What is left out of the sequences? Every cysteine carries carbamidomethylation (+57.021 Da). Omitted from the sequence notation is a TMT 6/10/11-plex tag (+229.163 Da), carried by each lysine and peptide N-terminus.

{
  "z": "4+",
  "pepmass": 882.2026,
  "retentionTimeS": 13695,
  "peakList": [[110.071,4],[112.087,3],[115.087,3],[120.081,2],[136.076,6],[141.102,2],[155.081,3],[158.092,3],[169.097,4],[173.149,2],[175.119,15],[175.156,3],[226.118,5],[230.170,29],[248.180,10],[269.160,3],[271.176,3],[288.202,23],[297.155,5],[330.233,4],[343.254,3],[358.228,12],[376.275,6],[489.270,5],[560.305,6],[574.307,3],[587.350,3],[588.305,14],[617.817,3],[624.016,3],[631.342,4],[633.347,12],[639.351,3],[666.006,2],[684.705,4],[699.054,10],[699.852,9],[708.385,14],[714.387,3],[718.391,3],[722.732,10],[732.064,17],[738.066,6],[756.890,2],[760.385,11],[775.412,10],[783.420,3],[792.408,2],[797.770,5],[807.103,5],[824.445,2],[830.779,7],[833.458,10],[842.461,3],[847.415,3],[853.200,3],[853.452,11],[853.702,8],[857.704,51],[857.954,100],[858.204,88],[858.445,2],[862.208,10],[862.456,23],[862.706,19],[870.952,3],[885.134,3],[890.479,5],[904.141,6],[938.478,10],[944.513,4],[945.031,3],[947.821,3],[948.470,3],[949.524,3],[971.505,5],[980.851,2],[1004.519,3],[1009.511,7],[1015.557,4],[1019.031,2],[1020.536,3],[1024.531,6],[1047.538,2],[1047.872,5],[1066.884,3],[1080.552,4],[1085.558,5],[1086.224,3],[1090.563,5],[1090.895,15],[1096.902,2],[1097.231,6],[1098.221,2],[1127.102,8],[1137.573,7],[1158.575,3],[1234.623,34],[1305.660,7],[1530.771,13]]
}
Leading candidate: QMAAESTARPGS(+79.97)AAKPGAAPGAAYGMAVELR (firm, 99%)
Modifications: phosphorylation on S12 | Calculated mass: 3524.7675 Da | Precursor mass error: +3.9 ppm | Explained intensity: 61% | Cleavages seen: 22 of 30 | Taxon: Chlamydomonas reinhardtii | Precursor neutral mass: 3524.781 Da
Peak annotations: 112.087 -> Imm-R-NH3, 136.076 -> Imm-Y, 158.092 -> y1-NH3, 175.119 -> y1, 226.118 -> internal PGA, 230.170 -> tag ion, 271.176 -> y2-NH3, 288.202 -> y2, 297.155 -> internal PGAA, 330.233 -> a1, 358.228 -> b1, 489.270 -> b2, 560.305 -> b3, 587.350 -> y5, 588.305 -> b9++, 617.817 -> y12++, 631.342 -> b4, 666.006 -> b15+++, 699.852 -> b12-H3PO4++, 718.391 -> y6, 756.890 -> y16-H2O++, 760.385 -> b5, 775.412 -> y7, 847.415 -> b6, 857.704 -> precursor-H3PO4++++, 857.954 -> precursor-H3PO4++++ isotope, 858.204 -> precursor-H3PO4++++ 2nd isotope, 938.478 -> y8, 944.513 -> y17++, 948.470 -> b7, 949.524 -> b15-H3PO4++, 1009.511 -> y9, 1015.557 -> y19++, 1080.552 -> y10, 1127.102 -> y22-H3PO4++, 1137.573 -> y11, 1158.575 -> b9-NH3, 1234.623 -> y12, 1305.660 -> y13, 1530.771 -> y16

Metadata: Sample species: Chlamydomonas reinhardtii. The sample: method: TMT 6-plex, Q Exactive Plus. Protease used: trypsin. MS/MS fragmentation: HCD.